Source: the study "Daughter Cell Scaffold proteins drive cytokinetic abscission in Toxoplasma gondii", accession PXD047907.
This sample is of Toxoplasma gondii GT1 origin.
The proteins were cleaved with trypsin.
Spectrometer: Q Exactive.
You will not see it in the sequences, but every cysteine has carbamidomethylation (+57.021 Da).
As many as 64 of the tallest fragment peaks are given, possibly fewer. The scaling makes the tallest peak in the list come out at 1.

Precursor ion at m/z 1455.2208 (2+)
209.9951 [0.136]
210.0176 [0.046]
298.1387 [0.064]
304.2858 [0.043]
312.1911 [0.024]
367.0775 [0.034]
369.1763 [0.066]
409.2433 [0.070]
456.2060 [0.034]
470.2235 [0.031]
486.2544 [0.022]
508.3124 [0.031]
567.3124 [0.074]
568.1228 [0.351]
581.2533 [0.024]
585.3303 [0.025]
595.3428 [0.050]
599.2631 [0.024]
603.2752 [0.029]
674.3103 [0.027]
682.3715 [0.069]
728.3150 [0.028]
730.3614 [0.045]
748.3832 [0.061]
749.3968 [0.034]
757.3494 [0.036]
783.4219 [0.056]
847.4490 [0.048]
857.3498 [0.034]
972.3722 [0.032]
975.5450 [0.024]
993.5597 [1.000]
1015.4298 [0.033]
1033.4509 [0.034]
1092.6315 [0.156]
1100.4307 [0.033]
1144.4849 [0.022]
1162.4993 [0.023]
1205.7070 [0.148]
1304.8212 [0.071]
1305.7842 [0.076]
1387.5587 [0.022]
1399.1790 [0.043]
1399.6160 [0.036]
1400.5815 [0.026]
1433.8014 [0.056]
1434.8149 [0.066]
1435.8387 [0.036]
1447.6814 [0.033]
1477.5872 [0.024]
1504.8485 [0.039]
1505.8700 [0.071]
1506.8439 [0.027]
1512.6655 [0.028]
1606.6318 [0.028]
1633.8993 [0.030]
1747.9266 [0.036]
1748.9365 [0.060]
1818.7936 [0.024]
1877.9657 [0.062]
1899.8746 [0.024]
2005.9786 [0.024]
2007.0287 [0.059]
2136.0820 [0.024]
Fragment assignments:
409.2433,y3 +YVK
508.3124,y4 +V
595.3428,y5 +S
682.3715,y6 +S
783.4219,y7 +T
993.5597,y9 +PL
1092.6315,y10 +V
1205.7070,y11 +L
1433.8014,y13 +EV
1504.8485,y14 +A
1747.9266,y16 +DQ
603.2752,b6
674.3103,b7 +A
1033.4509,b10 +TEE
1162.4993,b11 +E
975.5450,y9-H2O
757.3494,b8-H2O
1015.4298,b10-H2O
1144.4849,b11-H2O
1387.5587,b13-H2O
298.1387,int PAE
312.1911,int PLT
369.1763,int PAEA
470.2235,int PAEAT
486.2544,int PLTSS
599.2631,int PAEATE
1434.8149,y13 isotope
1748.9365,y16 isotope
Assignment: FASPAEATEEEDQAEVLVPLTSSVYVK (confidence 99%)
PTMs: none
Formula: C129H201N29O47
Monoisotopic mass: 2908.4230 Da
Mass error: +1.4 ppm
Matched intensity: 56%
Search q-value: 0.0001
Neutral mass: 2908.427 Da
Residues the ladder does not order: F1-E6, T8-E10, D12-Q13, E15-V16, P19-L20, Y25-K27